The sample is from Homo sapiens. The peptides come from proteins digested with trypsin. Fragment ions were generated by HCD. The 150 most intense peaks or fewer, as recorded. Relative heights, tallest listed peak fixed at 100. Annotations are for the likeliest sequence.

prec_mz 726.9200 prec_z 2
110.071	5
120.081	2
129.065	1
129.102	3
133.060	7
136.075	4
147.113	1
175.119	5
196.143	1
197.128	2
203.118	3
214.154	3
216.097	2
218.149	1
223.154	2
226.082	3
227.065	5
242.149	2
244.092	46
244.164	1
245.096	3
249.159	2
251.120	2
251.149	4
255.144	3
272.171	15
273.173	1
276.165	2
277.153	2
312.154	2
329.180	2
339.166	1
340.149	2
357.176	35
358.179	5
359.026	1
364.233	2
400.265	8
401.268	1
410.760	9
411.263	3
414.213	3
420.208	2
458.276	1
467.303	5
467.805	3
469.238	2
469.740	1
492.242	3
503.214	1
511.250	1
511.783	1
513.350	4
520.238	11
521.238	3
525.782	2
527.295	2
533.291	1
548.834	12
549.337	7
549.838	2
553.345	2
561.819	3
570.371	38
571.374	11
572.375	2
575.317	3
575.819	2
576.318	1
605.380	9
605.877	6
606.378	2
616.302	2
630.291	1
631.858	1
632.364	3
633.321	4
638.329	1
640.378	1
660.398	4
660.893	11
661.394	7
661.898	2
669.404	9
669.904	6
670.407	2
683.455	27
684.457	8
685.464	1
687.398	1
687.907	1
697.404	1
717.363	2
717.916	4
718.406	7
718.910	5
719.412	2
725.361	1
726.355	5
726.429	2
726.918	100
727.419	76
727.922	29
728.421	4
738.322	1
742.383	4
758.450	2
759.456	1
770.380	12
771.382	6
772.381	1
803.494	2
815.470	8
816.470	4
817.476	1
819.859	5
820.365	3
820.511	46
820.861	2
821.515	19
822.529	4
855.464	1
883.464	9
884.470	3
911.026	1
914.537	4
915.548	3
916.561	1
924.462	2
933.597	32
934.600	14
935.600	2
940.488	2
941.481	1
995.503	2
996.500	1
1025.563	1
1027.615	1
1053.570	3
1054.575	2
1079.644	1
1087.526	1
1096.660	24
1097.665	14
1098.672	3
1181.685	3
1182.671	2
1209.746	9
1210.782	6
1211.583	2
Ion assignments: 175.119: y1 | 272.171: y2 | 400.265: y3 | 513.350: y4 | 570.371: y5 | 683.455: y6 | 820.511: y7 | 410.760: y7++ | 933.597: y8 | 467.303: y8++ | 1096.660: y9 | 548.834: y9++ | 1209.746: y10 | 605.380: y10++ | 669.404: y11++ | 244.092: b2 | 357.176: b3 | 520.238: b4 | 633.321: b5 | 770.380: b6 | 883.464: b7 | 940.488: b8 | 1053.570: b9 | 255.144: y2-NH3 | 553.345: y5-NH3 | 803.494: y7-NH3 | 660.893: y11-NH3++ | 226.082: b2-H2O | 227.065: b2-NH3 | 339.166: b3-H2O | 340.149: b3-NH3 | 503.214: b4-NH3 | 616.302: b5-NH3 | 216.097: a2 | 329.180: a3 | 492.242: a4 | 742.383: a6 | 855.464: a7 | 717.916: p-H2O++ | 718.406: p-NH3++ | 726.918: p++ | 214.154: int QL-CO | 223.154: int LH-CO | 242.149: int QL | 249.159: int LY-CO | 251.149: int LH | 277.153: int LY | 364.233: int LHI | 414.213: int YLH | 527.295: int LYLH | 110.071: imm. H | 136.075: imm. Y | 245.096: b2 13C | 273.173: y2 13C | 358.179: b3 13C | 401.268: y3 13C | 411.263: y7++ 13C | 467.805: y8++ 13C | 521.238: b4 13C | 549.337: y9++ 13C | 549.838: y9++ 13C2 | 571.374: y5 13C | 572.375: y5 13C2 | 605.877: y10++ 13C | 606.378: y10++ 13C2 | 661.394: y11-NH3++ 13C | 661.898: y11-NH3++ 13C2 | 669.904: y11++ 13C | 670.407: y11++ 13C2 | 684.457: y6 13C | 685.464: y6 13C2 | 718.910: p-NH3++ 13C | 719.412: p-NH3++ 13C2 | 727.419: p++ 13C | 727.922: p++ 13C2 | 728.421: p++ 13C3 | 771.382: b6 13C | 772.381: b6 13C2 | 821.515: y7 13C | 884.470: b7 13C | 934.600: y8 13C | 935.600: y8 13C2 | 1054.575: b9 13C | 1097.665: y9 13C | 1098.672: y9 13C2
Candidates, best first:
* DQLYLHIGLKPR (0.99)
Mods: none
Theoretical neutral mass: 1451.8249 Da
Share of listed intensity explained: 86%
Cleavages seen: 11 of 11
Neutral mass: 1451.825 Da
Residues whose order the peaks leave open: none